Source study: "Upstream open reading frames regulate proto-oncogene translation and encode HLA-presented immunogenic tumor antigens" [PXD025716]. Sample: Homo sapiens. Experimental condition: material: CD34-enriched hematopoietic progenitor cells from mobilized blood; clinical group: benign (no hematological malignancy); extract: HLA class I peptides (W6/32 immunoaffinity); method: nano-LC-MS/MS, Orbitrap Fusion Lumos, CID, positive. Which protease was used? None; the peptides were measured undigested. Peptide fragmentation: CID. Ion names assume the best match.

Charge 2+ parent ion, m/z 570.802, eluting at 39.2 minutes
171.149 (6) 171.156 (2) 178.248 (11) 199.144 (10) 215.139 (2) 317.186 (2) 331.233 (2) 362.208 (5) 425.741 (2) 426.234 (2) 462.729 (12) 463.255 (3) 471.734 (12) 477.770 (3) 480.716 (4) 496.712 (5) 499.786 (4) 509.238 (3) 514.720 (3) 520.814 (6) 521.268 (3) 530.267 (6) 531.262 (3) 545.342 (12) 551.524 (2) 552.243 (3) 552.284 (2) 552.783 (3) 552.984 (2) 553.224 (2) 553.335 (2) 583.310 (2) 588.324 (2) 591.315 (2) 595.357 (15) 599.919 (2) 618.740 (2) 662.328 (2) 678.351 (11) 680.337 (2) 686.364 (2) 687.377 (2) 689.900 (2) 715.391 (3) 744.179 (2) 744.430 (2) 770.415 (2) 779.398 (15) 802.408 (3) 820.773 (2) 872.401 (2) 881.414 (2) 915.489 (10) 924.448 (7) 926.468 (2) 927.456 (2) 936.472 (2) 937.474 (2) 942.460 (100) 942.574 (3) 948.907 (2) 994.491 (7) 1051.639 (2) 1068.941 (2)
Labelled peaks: 331.233 -> y3 +ALK; 591.315 -> y5 +EM; 678.351 -> y6 +S; 779.398 -> y7 +T; 942.460 -> y8 +Y; 471.734 -> y8(2+); 521.268 -> y9(2+) +V; 199.144 -> b2 +VV; 362.208 -> b3 +Y; 463.255 -> b4 +T; 881.414 -> b8; 994.491 -> b9 +L; 924.448 -> y8-H2O; 462.729 -> y8-H2O(2+); 171.149 -> a2
ID: VVYTSEMALK
Reliability: very high
Matched intensity: 55%; Backbone bonds with an ion: 8 of 9; Protein match: Centromere-associated protein E (CENPE, Q02224); Location: 171-180